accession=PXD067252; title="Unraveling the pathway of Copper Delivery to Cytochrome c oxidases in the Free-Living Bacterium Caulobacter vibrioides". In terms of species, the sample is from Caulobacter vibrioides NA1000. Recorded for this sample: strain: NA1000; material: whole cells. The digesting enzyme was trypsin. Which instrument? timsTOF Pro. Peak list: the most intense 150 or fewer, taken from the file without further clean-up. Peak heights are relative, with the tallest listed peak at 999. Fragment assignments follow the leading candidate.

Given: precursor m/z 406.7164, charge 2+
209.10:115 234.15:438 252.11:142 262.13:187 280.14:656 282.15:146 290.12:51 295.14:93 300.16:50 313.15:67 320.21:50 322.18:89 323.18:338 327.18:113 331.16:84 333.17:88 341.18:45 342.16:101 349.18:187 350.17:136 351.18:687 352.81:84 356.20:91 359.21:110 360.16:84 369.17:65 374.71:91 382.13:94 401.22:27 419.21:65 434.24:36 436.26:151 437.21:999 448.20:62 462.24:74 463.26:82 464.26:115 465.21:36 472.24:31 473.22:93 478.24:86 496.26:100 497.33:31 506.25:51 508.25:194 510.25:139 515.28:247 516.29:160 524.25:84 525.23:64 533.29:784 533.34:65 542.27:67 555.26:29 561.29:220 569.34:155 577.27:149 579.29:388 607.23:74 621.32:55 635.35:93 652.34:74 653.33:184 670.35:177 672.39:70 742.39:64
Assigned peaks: y2 234.15, y5 533.29, y6 670.35, b3 280.14, b4 351.18, b5 464.26, b6 579.29, y3-H2O 331.16, y5-H2O 515.28, y6-H2O 652.34, y6-NH3 653.33, b3-H2O 262.13, b4-H2O 333.17, a4 323.18, a5 436.26, internal AH 209.10, internal ALD 300.16, internal HALD 437.21, y5-H2O iso1 516.29
Top hit: AAHALDSK
Probability: 0.99
Alternative assignments: none close
Formula: C34H57N11O12
Precursor error: -0.7 ppm
Intensity explained: 59%
Backbone bonds with an ion: 5 of 7
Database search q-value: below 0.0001
Protein: Acyl-CoA dehydrogenase, short-chain specific (CCNA_01412, A0A0H3C6G8)
Taxon: Caulobacter vibrioides